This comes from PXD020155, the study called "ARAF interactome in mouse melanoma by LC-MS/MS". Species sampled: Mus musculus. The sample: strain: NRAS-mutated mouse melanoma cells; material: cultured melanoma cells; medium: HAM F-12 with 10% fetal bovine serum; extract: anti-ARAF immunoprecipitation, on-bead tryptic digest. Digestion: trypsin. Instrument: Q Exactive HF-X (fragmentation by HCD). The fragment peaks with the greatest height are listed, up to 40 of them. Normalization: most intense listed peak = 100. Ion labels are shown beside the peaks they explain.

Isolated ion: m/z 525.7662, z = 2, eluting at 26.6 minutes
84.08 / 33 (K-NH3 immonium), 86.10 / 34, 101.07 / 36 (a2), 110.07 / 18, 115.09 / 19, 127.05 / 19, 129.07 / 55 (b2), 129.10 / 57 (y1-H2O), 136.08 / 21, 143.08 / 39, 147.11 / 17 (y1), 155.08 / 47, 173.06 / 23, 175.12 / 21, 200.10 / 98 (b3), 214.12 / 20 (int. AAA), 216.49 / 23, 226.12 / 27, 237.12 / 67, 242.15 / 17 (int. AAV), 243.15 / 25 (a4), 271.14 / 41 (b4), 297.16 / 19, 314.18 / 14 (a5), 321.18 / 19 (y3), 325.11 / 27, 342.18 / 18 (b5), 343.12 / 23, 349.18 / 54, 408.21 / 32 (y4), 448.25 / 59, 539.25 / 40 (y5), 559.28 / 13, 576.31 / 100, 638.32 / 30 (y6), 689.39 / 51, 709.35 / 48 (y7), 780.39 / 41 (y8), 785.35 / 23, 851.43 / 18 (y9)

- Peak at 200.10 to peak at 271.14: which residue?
  Gap 71.04: alanine (A), residue mass 71.04.

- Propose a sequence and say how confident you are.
  GAAAAAVMSSSK
Reliability: 99%

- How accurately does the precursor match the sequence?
  +0.3 ppm, based on a calculated m/z of 525.7660.